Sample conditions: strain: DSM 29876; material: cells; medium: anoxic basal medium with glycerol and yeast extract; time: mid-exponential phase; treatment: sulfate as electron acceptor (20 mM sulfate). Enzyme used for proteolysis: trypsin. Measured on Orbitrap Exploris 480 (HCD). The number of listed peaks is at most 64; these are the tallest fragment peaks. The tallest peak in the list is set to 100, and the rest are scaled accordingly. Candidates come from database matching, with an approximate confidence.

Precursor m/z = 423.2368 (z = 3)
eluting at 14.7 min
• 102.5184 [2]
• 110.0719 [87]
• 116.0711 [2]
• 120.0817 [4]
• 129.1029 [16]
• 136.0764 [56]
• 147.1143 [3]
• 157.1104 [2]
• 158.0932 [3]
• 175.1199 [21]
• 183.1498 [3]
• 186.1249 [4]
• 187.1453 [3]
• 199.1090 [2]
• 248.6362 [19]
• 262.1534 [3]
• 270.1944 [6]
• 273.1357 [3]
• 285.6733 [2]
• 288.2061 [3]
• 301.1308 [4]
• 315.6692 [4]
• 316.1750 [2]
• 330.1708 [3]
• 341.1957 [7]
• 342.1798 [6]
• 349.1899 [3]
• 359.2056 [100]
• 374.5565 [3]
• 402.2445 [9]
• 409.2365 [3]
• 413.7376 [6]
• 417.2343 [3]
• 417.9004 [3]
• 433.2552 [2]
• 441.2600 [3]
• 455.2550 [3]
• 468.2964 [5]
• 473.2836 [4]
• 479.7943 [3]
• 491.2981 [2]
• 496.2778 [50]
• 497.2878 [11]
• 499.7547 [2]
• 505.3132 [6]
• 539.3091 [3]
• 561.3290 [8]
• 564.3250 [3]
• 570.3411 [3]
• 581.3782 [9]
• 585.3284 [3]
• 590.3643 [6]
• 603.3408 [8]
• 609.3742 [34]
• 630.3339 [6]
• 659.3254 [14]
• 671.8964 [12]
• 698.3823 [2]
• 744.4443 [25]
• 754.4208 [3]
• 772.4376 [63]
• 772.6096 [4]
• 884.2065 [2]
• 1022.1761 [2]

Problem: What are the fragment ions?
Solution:
359.2056  y3
110.0719  H immonium
772.4376  b6
136.0764  Y immonium
609.3742  b5
744.4443  a6
175.1199  y1
248.6362  y4^2
659.3254  y5
581.3782  a5
341.1957  y3-H2O
270.1944  b2
342.1798  y3-NH3
301.1308  int. YH
262.1534  y2
273.1357  int. YH-CO
455.2550  b7^2
330.1708  y5^2
754.4208  b6-H2O
417.2343  prec-H2O^3
158.0932  y1-NH3
157.1104  y1-H2O
499.7547  y8^2

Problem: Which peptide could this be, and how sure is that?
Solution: RIPELYHPSR
Chance of being right: 0.99

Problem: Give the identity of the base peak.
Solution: Peak at m/z 359.2056, assigned y3: the last 3 residues (PSR), charge 1+.